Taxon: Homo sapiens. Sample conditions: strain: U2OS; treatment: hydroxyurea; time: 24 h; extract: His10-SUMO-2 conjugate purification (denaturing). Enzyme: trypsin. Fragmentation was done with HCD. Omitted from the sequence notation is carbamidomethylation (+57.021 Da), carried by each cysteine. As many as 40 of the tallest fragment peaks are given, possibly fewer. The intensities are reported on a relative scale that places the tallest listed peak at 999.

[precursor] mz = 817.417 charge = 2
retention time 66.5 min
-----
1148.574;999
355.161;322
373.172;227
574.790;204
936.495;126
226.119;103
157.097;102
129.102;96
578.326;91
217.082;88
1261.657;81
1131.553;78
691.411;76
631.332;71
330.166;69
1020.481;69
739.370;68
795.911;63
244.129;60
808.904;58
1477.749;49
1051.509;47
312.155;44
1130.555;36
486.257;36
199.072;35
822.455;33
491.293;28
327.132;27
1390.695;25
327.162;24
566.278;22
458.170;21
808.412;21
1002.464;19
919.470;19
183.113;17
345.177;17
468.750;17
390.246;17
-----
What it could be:
- (+43.01)-ISELPDNMLSTSRK | near certain
Modified residues: carbamylation on the N-terminus; Elemental formula: C67H116N20O25S; Matched intensity: 92%; Backbone bonds with an ion: 10 of 13; Protein: MAX gene-associated protein (MGA, Q8IWI9); Position in protein: 483-496; Neutral mass: 1632.819 Da; Residues the ladder does not order: P5-D6, S12-K14
Matched peaks: a(1) (129.102) | b(1) (157.097) | int SE-H2O (199.072) | int SE (217.082) | b(2)-H2O (226.119) | b(2) (244.129) | int SEL-H2O (312.155) | int PDN (327.132) | int SEL (330.166) | a(3) (345.177) | b(3)-H2O (355.161) | b(3) (373.172) | y(3) (390.246) | int PDNM (458.170) | y(8)(2+) (468.750) | b(4) (486.257) | y(4) (491.293) | y(10)-NH3(2+) (566.278) | y(10)(2+) (574.790) | y(5) (578.326) | y(11)(2+) (631.332) | y(6) (691.411) | y(13)(2+) (739.370) | parent-H2O(2+) (808.412) | parent-NH3(2+) (808.904) | y(7) (822.455) | y(8)-NH3 (919.470) | y(8) (936.495) | y(10)-H2O (1130.555) | y(10)-NH3 (1131.553) | y(10) (1148.574) | y(11) (1261.657) | y(12) (1390.695)